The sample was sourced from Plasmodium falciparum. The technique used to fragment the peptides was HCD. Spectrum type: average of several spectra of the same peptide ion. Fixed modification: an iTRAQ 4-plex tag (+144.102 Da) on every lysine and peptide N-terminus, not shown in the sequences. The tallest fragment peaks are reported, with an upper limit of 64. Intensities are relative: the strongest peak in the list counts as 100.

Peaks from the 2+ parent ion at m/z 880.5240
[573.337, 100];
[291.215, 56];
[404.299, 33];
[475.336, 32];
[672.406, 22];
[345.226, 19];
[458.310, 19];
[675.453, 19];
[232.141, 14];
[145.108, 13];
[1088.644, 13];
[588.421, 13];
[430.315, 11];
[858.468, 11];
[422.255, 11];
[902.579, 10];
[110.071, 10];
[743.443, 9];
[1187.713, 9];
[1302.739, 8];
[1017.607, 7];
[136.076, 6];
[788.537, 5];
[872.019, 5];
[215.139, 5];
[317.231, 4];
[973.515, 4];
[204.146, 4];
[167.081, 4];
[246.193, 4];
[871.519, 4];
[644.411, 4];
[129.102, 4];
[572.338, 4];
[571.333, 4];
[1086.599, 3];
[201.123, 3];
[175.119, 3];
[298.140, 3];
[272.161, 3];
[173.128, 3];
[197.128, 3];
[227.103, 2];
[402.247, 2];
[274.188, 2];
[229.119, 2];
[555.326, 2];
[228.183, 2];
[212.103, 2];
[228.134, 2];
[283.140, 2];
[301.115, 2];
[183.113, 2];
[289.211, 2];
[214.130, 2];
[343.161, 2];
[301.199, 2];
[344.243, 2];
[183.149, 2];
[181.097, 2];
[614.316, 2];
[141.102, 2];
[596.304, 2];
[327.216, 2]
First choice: SLLDVADNLSLAIK
Confidence: 0.99
Competing matches: n/a
PTMs: only the fixed ones
Share of listed intensity explained: 83%
Bonds covered: 13 of 13
Peaks accounted for: 291.215 -> y1 | 404.299 -> y2 | 475.336 -> y3 | 588.421 -> y4 | 675.453 -> y5 | 788.537 -> y6 | 902.579 -> y7 | 1017.607 -> y8 | 1088.644 -> y9 | 1187.713 -> y10 | 1302.739 -> y11 | 232.141 -> b1 | 345.226 -> b2 | 458.310 -> b3 | 573.337 -> b4 | 672.406 -> b5 | 743.443 -> b6 | 858.468 -> b7 | 274.188 -> y1-NH3 | 327.216 -> b2-H2O | 555.326 -> b4-H2O | 204.146 -> a1 | 317.231 -> a2 | 430.315 -> a3 | 644.411 -> a5 | 871.519 -> prec-H2O++ | 872.019 -> prec-NH3++ | 173.128 -> LS-CO internal | 183.113 -> LS-H2O internal | 201.123 -> LS internal | 228.134 -> NL internal | 229.119 -> LD internal | 272.161 -> SLA internal | 301.115 -> ADN internal | 343.161 -> DNL internal | 145.108 -> intact tag